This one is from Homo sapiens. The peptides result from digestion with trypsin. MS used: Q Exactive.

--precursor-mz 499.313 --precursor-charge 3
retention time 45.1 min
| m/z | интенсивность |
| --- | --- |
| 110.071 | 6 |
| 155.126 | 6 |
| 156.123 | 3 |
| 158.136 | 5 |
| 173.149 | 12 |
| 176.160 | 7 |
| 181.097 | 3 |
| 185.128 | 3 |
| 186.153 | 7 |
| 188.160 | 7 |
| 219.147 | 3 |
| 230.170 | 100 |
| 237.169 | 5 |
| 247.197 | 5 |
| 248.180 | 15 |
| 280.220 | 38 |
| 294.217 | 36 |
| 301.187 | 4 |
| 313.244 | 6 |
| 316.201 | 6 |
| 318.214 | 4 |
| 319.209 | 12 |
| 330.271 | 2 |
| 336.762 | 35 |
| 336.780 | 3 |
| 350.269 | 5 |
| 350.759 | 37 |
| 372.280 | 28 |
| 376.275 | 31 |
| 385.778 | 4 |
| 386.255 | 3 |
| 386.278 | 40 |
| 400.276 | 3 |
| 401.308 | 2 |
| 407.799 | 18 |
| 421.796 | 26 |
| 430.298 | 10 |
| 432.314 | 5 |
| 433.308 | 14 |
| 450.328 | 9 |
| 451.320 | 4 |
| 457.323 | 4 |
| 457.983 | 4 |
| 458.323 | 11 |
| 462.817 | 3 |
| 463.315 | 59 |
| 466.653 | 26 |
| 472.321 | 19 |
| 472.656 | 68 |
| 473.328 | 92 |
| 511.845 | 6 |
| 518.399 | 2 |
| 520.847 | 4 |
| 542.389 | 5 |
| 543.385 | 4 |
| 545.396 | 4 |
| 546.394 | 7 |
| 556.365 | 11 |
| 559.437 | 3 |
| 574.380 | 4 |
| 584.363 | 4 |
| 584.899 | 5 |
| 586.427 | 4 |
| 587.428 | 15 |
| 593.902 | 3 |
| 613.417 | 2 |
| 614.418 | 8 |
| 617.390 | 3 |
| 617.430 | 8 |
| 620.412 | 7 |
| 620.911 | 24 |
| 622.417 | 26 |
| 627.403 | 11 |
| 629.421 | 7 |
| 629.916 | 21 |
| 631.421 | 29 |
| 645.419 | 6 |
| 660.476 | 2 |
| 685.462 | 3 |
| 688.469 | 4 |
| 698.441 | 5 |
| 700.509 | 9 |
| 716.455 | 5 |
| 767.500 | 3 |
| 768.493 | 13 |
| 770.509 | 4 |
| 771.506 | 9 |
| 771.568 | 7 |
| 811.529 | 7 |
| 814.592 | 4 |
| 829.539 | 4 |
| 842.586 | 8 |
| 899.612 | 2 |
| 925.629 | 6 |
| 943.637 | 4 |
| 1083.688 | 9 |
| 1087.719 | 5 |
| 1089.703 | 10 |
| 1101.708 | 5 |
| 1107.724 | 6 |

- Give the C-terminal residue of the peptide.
  Residue: lysine (K).

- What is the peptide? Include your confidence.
  1) [+229.1629]-K[+229.1629]LAAT[+79.9663]PK[+229.1629] (confidence 99%)

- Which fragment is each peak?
  230.170 [whole tag] | 237.169 [y2++] | 294.217 [b1++] | 350.759 [b2++] | 376.275 [y1] | 386.278 [b3++] | 421.796 [b4++] | 463.315 [b5-H3PO4++] | 466.653 [precursor-H3PO4+++] | 473.328 [y2] | 511.845 [b6-H3PO4++] | 556.365 [y3-H3PO4] | 559.437 [a1] | 587.428 [b1] | 627.403 [y4-H3PO4] | 698.441 [y5-H3PO4] | 700.509 [b2] | 811.529 [y6-H3PO4] | 814.592 [a4] | 842.586 [b4] | 925.629 [b5-H3PO4]

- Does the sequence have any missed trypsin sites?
  No cut occurred after K1, so the count is 1.